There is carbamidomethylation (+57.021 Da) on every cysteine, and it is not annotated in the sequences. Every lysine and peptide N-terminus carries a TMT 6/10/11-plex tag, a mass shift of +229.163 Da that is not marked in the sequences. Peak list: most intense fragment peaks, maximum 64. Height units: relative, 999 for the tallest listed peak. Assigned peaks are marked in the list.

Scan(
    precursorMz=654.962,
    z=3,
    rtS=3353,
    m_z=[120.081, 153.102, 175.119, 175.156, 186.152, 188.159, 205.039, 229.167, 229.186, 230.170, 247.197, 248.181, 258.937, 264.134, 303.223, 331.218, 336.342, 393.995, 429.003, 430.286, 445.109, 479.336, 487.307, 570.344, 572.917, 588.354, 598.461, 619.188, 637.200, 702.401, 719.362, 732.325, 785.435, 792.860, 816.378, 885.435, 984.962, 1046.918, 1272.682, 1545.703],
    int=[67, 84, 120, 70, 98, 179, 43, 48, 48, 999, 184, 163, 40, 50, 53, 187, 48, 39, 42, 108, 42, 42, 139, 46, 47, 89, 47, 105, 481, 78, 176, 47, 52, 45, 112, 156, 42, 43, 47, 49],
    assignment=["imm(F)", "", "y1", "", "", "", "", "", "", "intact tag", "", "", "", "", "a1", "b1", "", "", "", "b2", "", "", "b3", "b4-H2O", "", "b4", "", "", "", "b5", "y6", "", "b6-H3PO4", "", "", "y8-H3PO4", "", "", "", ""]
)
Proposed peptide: TVGTNT(ph)PPS(ph)PGFGWR (99%)
Monoisotopic mass: 1961.8641 Da | Intensity explained: 50% | Bond coverage: 7 of 14 | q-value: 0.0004 | From protein: Tensin-1 (TNS1, Q9HBL0) | Protein positions: 1288-1302 | Protein's organism: Homo sapiens | Observed mass: 1961.864 Da | Order not shown by the fragments: T6-S9, P10-W14

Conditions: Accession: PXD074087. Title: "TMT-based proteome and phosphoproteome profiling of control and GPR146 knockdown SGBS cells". Species of origin: Homo sapiens. The study asks how the orphan receptor GPR146 shapes protein abundance and phosphorylation signalling in human SGBS preadipocytes. Control and GPR146 knockdown cells (three replicates each) were multiplexed with TMT6plex and analysed as total proteome input and as TiO2-enriched phosphopeptides, each fractionated by high-pH reversed phase. Urea lysis, TCEP/chloroacetamide, Lys-C/trypsin digestion, HLB desalting; TiO2 phosphopeptide enrichment; TMT6plex labelling, pooling, high-pH RP fractionation; nLC1000 with 50 cm EasySpray C18, 70 min gradient, Orbitrap Fusion Lumos DDA positive mode, HCD. Sample conditions: strain: SGBS; material: preadipocyte cells; extract: TiO2-enriched phosphopeptides; multiplexed conditions: control and GPR146 knockdown, 3 replicates each. The protein sample was treated with trypsin for digestion. Spectra were acquired by HCD fragmentation; the instrument was Orbitrap Fusion Lumos.